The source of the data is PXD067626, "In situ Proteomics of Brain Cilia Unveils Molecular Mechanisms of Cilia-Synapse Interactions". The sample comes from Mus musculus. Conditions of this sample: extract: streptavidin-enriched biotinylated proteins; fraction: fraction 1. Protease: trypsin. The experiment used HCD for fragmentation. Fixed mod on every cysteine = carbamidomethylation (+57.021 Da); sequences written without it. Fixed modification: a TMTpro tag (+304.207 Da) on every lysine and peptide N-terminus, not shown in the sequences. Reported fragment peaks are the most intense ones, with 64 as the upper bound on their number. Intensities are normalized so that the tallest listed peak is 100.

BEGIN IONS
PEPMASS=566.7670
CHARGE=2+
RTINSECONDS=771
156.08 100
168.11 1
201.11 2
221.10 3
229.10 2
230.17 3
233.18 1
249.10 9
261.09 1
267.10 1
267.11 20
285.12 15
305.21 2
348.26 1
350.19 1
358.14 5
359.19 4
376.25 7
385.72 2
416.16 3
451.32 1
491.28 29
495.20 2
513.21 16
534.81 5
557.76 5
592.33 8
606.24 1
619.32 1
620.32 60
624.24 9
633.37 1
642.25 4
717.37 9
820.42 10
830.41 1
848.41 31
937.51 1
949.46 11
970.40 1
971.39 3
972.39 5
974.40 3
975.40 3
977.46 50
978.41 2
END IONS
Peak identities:
* 156.08 = y1 +H
* 285.12 = y2 +E
* 416.16 = y3 +M
* 513.21 = y4 +P
* 642.25 = y5 +E
* 376.25 = b1 +A
* 491.28 = b2 +D
* 620.32 = b3 +E
* 717.37 = b4 +P
* 848.41 = b5 +M
* 977.46 = b6 +E
* 267.11 = y2-H2O
* 495.20 = y4-H2O
* 624.24 = y5-H2O
* 830.41 = b5-H2O
* 348.26 = a1
* 592.33 = a3
* 820.42 = a5
* 949.46 = a6
* 557.76 = prec-H2O++
* 201.11 = internal-PM-CO
* 229.10 = internal-PM
* 261.09 = internal-ME
* 358.14 = internal-EPM
* 305.21 = intact tag
Proposed sequence: ADEPMEH (high, 99%)
Molecular formula: C41[13C]7H74N10[15N]2O17S; Theoretical neutral mass: 1131.5191 Da; Precursor error: +0.3 ppm; Explained intensity: 88%; Backbone bonds with an ion: 6 of 6; Protein: Proteasome subunit alpha type-1 (Psma1, Q9R1P4); Residues: 257-263